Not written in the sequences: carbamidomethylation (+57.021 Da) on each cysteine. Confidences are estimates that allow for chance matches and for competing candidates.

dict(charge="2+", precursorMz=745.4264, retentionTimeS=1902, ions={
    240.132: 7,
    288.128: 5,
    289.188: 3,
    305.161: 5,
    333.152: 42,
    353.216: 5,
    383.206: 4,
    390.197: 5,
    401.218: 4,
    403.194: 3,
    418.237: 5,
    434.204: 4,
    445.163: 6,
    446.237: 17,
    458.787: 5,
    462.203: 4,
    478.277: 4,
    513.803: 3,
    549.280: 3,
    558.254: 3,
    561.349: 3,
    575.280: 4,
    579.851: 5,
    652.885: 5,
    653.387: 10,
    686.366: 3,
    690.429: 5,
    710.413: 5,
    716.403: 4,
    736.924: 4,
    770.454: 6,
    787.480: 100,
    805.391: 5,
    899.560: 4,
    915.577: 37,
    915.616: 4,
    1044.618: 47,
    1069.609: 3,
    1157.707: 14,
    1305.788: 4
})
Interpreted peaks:
305.16  a3
333.15  b3
446.24  b4
478.28  y4
513.80  y9-H2O(2+)
558.25  b5-NH3
575.28  b5
652.89  y11(2+)
690.43  y6
736.92  precursor-NH3(2+)
770.45  y7-NH3
787.48  y7
915.58  y8
1044.62  y9
1069.61  b10
1157.71  y10
Top hit: ANFLEKPVLGFVR
Assignment confidence: 99%
Modified residues: none
Chemical formula: C71H112N18O17
Calculated mass: 1488.8453 Da
Mass error: -4.7 ppm
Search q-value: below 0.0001
Species: Mus musculus
Stretches of unproven order: A1-N2, V8-L9, F11-R13

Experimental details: The sample was prepared from Mus musculus. Conditions of this sample: material: spleen macrophages; health: beta-thalassemia; genotype: Hbbth3/+ (heterozygous beta1/beta2 globin deletion). Protease used: trypsin. Data acquired on timsTOF Pro 2.